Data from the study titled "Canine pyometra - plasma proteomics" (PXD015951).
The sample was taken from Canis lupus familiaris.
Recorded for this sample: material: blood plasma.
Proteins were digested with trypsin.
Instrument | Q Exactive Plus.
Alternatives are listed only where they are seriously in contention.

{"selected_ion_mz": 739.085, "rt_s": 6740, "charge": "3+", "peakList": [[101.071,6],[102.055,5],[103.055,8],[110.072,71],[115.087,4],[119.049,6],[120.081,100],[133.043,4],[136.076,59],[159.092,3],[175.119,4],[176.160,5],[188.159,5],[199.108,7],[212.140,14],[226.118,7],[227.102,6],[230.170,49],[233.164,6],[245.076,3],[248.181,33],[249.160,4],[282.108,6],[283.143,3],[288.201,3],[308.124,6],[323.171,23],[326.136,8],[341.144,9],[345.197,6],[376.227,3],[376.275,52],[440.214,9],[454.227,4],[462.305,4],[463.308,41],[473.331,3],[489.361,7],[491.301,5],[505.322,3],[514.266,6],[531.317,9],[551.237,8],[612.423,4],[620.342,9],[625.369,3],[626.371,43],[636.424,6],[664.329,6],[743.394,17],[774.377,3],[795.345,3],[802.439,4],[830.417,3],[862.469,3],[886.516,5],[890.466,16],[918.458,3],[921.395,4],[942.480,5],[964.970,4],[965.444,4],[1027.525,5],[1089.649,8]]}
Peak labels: 376.275 is y1, 489.361 is y2, 636.424 is y3, 1089.649 is y7, 531.317 is b3, 743.394 is b5, 890.466 is b6, 1027.525 is b7, 514.266 is b7++, 862.469 is a6, 341.144 is int. PEN, 440.214 is int. VPEN, 454.227 is int. PENI, 102.055 is Imm-E, 110.072 is Imm-H, 120.081 is Imm-F, 230.170 is cleaved tag
Peptide: (tmt)-MGLPDFHVPENIFLK(tmt)
How sure: 99%
Next best: n/a
Modified residues: a TMT 6/10/11-plex tag on the N-terminus and a TMT 6/10/11-plex tag on K15
Elemental formula: C99[13C]8H165N21[15N]2O25S
Monoisotopic mass: 2214.2277 Da
Matched intensity: 48%
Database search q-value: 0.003
From protein: Apolipoprotein B (APOB, A0A8I3S4D1)
Species: Canis lupus
Order taken from the database: M1-L3, P4-D5, P9-I12